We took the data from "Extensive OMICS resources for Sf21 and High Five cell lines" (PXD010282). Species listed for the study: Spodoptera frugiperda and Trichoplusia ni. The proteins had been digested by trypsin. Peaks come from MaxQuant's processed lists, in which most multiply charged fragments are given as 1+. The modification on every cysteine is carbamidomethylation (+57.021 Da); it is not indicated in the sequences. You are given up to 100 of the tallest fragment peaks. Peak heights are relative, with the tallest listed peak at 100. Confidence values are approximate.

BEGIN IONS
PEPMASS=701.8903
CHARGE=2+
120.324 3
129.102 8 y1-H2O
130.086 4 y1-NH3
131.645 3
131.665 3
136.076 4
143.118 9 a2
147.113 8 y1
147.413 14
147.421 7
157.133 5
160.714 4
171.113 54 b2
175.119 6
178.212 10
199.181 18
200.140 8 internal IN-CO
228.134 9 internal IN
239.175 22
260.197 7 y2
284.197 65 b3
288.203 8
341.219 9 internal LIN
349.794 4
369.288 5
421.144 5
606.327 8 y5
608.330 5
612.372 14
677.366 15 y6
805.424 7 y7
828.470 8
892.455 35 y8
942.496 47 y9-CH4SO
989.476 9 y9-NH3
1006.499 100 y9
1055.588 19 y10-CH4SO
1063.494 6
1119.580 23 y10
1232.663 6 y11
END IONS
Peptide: VALINSQAM(ox)QALK
ID confidence: very high, 99%
Mods: oxidation on M9
Molecular formula: C60H107N17O19S
Calculated mass: 1401.7650 Da
Mass error: +0.8 ppm
Matched intensity: 75%
Cleavages seen: 9 of 12
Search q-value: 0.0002
Species: Trichoplusia ni
Residues the ladder does not order: V1-A2, M9-A11